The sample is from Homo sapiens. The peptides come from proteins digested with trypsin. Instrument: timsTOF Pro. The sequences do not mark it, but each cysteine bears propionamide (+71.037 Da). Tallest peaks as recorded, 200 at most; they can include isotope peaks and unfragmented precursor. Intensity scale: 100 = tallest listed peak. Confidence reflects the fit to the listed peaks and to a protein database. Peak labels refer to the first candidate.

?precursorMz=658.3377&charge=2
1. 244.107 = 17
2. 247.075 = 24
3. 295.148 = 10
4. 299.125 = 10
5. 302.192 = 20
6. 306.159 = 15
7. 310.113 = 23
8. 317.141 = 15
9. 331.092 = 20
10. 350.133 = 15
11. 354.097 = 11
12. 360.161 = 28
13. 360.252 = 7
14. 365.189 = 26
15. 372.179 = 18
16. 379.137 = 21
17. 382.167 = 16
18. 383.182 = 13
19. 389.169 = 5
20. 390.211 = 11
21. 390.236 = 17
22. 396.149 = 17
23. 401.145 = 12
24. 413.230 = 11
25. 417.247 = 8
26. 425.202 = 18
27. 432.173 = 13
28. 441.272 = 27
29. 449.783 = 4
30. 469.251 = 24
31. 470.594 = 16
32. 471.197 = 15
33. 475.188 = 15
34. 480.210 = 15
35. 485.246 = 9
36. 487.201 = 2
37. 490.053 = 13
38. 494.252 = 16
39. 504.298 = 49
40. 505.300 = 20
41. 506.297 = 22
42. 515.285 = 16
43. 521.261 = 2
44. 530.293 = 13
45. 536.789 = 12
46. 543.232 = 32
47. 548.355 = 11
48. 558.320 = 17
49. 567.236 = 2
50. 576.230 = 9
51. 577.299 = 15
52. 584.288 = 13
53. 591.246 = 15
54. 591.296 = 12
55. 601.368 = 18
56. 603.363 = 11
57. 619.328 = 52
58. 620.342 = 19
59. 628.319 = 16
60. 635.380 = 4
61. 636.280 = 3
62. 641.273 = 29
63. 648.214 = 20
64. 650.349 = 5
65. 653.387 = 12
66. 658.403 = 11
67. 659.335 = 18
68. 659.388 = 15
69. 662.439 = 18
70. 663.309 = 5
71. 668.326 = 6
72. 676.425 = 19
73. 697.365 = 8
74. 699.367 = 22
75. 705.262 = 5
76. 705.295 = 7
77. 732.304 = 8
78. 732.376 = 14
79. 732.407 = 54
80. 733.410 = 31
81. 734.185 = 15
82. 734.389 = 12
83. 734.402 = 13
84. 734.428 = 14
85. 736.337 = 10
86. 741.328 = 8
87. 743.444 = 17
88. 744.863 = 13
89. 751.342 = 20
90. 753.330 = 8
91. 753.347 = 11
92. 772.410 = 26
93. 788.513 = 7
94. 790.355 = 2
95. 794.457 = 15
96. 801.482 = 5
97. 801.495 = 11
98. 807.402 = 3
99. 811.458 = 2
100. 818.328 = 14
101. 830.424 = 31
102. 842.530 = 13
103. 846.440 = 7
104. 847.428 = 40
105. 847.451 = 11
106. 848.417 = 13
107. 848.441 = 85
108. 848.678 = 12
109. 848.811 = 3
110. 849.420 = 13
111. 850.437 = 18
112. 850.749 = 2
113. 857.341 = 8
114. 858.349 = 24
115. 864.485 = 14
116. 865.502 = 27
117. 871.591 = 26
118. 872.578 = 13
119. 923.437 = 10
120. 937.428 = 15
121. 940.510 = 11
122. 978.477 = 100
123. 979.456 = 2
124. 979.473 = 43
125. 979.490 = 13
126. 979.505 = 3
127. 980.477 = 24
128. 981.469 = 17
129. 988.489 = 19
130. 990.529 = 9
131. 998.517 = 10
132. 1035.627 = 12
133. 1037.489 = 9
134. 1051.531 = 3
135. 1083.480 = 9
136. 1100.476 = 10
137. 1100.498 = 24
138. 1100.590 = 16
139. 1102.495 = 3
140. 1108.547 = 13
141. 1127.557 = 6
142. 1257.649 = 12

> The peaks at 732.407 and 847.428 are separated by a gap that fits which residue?
Delta = 115.021; match: aspartate (D) (residue mass 115.027).

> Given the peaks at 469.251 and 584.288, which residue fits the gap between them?
Observed difference: 115.037. Matching residue: aspartate (D). Residue mass: 115.027.

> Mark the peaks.
306.159 y2
504.298 y4
619.328 y5
732.407 y6
847.428 y7
978.477 y8
469.251 b4
584.288 b5
697.365 b6
830.424 y7-NH3
505.300 y4 13C
733.410 y6 13C
979.473 y8 13C
980.477 y8 13C2

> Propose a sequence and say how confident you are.
(pyro)-QLLMDLDVVMR (very high, 99%)

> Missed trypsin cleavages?
Count: 0.

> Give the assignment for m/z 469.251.
m/z 469.251 is identified as b4, representing the first 4 residues (QLLM), charge 1+.

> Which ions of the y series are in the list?
y2, y4, y5, y6, y7 and y8.